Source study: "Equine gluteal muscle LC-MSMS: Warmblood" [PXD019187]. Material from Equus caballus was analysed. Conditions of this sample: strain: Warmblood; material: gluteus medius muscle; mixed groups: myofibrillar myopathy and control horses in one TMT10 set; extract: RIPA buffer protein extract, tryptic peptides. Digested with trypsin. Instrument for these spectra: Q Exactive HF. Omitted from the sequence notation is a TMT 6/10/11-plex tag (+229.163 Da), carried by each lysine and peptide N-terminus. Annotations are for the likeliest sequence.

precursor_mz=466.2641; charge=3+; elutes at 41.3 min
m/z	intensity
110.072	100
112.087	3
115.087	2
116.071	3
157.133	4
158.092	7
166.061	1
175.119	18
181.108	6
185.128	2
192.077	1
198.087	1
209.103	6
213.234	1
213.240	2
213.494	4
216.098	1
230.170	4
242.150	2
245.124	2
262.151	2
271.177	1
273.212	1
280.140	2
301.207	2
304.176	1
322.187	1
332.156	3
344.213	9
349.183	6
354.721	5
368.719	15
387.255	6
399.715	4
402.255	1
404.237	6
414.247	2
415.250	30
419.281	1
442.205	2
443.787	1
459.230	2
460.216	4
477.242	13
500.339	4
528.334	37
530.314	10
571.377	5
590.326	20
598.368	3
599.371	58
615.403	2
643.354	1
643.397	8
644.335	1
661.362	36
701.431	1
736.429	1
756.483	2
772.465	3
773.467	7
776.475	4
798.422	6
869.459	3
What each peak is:
m/z 175.119: y1
m/z 262.151: y2
m/z 349.183: y3
m/z 477.242: y4
m/z 590.326: y5
m/z 661.362: y6
m/z 798.422: y7
m/z 399.715: y7 2+
m/z 869.459: y8
m/z 344.213: b1
m/z 415.250: b2
m/z 528.334: b3
m/z 599.371: b4
m/z 736.429: b5
m/z 368.719: b5 2+
m/z 404.237: b6 2+
m/z 158.092: y1-NH3
m/z 245.124: y2-NH3
m/z 332.156: y3-NH3
m/z 459.230: y4-H2O
m/z 460.216: y4-NH3
m/z 643.354: y6-H2O
m/z 644.335: y6-NH3
m/z 387.255: a2
m/z 500.339: a3
m/z 571.377: a4
m/z 157.133: int AL-CO
m/z 181.108: int AH-CO
m/z 185.128: int AL
m/z 198.087: int QS-H2O
m/z 209.103: int AH
m/z 216.098: int QS
m/z 242.150: int LQ
m/z 280.140: int AHA
m/z 322.187: int LAH
m/z 110.072: H immonium
m/z 112.087: R-NH3 immonium
m/z 230.170: tag ion
Assignment: NALAHALQSSR
Assignment confidence: firm, 99%
Mods: only the fixed ones | Chemical formula: C56[13C]4H102N19[15N]O18 | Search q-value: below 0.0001 | Observed mass: 1395.770 Da | Order not shown by the fragments: none